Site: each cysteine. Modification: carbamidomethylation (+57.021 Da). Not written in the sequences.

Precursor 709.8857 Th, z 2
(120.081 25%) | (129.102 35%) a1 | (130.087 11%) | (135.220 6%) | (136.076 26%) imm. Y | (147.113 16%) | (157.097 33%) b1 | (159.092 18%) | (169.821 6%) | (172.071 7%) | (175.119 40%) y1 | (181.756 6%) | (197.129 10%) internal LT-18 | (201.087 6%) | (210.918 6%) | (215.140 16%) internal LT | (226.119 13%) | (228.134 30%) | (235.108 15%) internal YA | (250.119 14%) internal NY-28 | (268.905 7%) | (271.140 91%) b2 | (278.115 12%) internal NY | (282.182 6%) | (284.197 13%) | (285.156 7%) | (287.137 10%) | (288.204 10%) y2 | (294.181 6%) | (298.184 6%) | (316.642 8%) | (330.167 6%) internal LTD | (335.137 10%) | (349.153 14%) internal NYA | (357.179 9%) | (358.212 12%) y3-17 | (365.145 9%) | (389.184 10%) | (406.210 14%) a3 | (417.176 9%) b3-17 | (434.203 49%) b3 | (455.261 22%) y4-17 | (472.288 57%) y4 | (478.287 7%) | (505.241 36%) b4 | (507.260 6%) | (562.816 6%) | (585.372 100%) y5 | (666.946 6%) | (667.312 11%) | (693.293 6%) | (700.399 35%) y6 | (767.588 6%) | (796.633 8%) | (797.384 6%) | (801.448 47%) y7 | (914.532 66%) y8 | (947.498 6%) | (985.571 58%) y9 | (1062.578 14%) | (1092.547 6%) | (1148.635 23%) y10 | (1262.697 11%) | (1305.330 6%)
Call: (+43.01)-LNYALTDIPSLR, 99%
Modified residues: carbamylation on the N-terminus
Molecular formula: C63H103N17O20
Bond coverage: 10 of 11
From protein: Cytochrome b5 reductase 4 (CYB5R4, Q7L1T6)
Position in protein: 409-420
Observed mass: 1417.757 Da

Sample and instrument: Organism of origin: Homo sapiens. Experimental condition: clinical group: histologically normal; time: adult; material: monocytes; extract: basic reversed-phase peptide fractionation; method: basic reversed-phase fractionation, LTQ Orbitrap Elite; fraction: 17. The peptide ions were fragmented by HCD.